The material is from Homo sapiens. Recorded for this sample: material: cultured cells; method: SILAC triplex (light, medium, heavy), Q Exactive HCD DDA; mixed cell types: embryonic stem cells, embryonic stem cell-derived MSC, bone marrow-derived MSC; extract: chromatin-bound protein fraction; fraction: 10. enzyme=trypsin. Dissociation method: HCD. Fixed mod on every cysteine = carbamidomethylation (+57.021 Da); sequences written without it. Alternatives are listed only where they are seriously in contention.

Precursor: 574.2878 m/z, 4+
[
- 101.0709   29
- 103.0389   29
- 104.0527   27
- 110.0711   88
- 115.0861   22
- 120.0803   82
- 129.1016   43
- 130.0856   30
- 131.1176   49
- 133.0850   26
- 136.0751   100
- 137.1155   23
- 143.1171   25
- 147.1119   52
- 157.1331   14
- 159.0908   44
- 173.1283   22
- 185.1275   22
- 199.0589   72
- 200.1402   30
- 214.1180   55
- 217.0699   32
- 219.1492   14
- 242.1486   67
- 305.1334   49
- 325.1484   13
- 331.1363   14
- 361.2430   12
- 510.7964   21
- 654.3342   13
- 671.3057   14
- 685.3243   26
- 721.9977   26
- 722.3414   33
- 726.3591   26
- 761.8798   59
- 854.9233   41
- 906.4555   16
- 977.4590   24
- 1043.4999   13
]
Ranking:
1) IQVNMWASHALHSSGAGADTLK [90%]
PTMs: none
Formula: C99H156N30O31S
Bonds covered: 9 of 21
Organism: Homo sapiens
Observed mass: 2293.122 Da
Residues the ladder does not order: I1-Q2, N4-M5, S8-L11, S13-D19, T20-L21
Marked peaks:
| m/z | ion |
|---|---|
| 101.0709 | Imm-Q |
| 104.0527 | Imm-M |
| 110.0711 | Imm-H |
| 129.1016 | y1-H2O |
| 130.0856 | y1-NH3 |
| 147.1119 | y1 |
| 159.0908 | Imm-W |
| 242.1486 | b2 |
| 361.2430 | y3 |
| 726.3591 | y15++ |
| 761.8798 | y16++ |
| 854.9233 | y17++ |
| 906.4555 | y10 |
| 977.4590 | y19++ |
| 1043.4999 | y11 |